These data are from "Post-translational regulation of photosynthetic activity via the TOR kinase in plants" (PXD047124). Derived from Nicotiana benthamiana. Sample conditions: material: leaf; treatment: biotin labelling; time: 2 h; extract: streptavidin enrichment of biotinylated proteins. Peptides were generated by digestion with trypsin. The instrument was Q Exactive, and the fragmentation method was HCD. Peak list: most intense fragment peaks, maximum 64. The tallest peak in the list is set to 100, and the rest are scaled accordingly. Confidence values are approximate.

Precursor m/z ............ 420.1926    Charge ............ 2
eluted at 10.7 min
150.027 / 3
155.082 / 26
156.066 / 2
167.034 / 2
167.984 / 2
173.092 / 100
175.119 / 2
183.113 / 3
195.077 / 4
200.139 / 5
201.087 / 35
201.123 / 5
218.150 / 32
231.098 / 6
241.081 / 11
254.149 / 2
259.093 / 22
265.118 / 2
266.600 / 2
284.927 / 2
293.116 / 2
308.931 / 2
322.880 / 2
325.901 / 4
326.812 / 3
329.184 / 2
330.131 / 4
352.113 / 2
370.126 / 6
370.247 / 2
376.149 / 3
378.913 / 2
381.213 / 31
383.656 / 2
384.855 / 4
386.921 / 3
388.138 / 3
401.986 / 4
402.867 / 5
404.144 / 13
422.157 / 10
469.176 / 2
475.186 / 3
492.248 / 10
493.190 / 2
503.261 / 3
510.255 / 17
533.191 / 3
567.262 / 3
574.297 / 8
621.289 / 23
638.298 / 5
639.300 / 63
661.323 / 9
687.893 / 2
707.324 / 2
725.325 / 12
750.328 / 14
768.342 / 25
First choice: AEEEYAK
Est. probability: 99%
Other candidates: nothing close
Modified residues: none
Precursor error: -0.3 ppm
Intensity explained: 76%
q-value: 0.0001
Stretches of unproven order: A6-K7
Fragment matches:
150.027 / 3 = none
155.082 / 26 = none
156.066 / 2 = none
167.034 / 2 = none
167.984 / 2 = none
173.092 / 100 = a2
175.119 / 2 = none
183.113 / 3 = none
195.077 / 4 = none
200.139 / 5 = y2-18
201.087 / 35 = b2
201.123 / 5 = y2-17
218.150 / 32 = y2
231.098 / 6 = internal EE-28
241.081 / 11 = internal EE-18
254.149 / 2 = none
259.093 / 22 = internal EE
265.118 / 2 = internal EY-28
266.600 / 2 = none
284.927 / 2 = none
293.116 / 2 = internal EY
308.931 / 2 = none
322.880 / 2 = none
325.901 / 4 = none
326.812 / 3 = none
329.184 / 2 = none
330.131 / 4 = b3
352.113 / 2 = none
370.126 / 6 = internal EEE-18
370.247 / 2 = none
376.149 / 3 = none
378.913 / 2 = none
381.213 / 31 = y3
383.656 / 2 = none
384.855 / 4 = none
386.921 / 3 = none
388.138 / 3 = internal EEE
401.986 / 4 = none
402.867 / 5 = none
404.144 / 13 = internal EEY-18
422.157 / 10 = internal EEY
469.176 / 2 = none
475.186 / 3 = none
492.248 / 10 = y4-18
493.190 / 2 = internal EEYA
503.261 / 3 = none
510.255 / 17 = y4
533.191 / 3 = none
567.262 / 3 = none
574.297 / 8 = none
621.289 / 23 = y5-18
638.298 / 5 = none
639.300 / 63 = y5
661.323 / 9 = none
687.893 / 2 = none
707.324 / 2 = none
725.325 / 12 = none
750.328 / 14 = y6-18
768.342 / 25 = y6